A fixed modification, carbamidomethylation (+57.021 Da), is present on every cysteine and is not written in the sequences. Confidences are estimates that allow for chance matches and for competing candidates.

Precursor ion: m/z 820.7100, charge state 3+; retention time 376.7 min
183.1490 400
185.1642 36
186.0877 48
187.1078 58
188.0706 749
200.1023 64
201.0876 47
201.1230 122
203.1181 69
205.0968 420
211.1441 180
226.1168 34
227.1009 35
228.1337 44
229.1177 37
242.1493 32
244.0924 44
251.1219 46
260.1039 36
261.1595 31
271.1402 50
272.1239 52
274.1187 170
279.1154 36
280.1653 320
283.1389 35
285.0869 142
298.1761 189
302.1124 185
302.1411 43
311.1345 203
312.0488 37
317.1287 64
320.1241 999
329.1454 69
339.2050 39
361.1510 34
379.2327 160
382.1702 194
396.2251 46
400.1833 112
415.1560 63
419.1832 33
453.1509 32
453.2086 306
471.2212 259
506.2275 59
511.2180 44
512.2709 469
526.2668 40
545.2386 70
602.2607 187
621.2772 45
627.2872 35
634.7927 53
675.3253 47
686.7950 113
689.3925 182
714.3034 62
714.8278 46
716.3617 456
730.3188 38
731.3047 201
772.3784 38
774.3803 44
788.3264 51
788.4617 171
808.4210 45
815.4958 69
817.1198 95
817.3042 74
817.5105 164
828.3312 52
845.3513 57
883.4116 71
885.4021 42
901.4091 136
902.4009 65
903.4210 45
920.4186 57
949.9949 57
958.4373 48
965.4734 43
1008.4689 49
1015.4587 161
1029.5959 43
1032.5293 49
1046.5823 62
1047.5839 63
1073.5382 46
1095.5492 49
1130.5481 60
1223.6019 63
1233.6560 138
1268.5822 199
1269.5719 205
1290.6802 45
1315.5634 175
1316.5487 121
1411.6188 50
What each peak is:
201.0876	b2
205.0968	y1
271.1402	internal AQA
280.1653	internal PIS-H2O
283.1389	internal GQP
298.1761	internal PIS
302.1124	y2-H2O
311.1345	b3-H2O
317.1287	internal MGQ
320.1241	y2
329.1454	b3
339.2050	internal QPI
382.1702	b4-H2O
396.2251	internal GQPI
400.1833	b4
415.1560	internal NGQD
453.2086	b5-H2O
471.2212	b5
506.2275	y4
512.2709	internal PISVD
602.2607	b6
716.3617	y6
731.3047	b7
788.3264	b8
901.4091	b9
1015.4587	b10
1315.5634	b13
1411.6188	b14-NH3
Candidate: EAQAAMEGLNGQDLMGQPISVDW
How sure: 99%
Mods: none
Chemical formula: C104H162N28O37S2
Error: -0.6 ppm
Explained intensity: 48%
Bond coverage: 14 of 22
From protein: RNA-binding protein 8A (RBM8A, Q9Y5S9)
Observed mass: 2459.108 Da
Stretches of unproven order: E1-A2, G11-D13, L14-Q17, P18-I19, S20-V21

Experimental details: Source species: Homo sapiens. Sample conditions: material: cell lysate tryptic digest; method: 1D RP UHPLC-MS/MS, 480 min gradient. MS2 fragmentation method: HCD.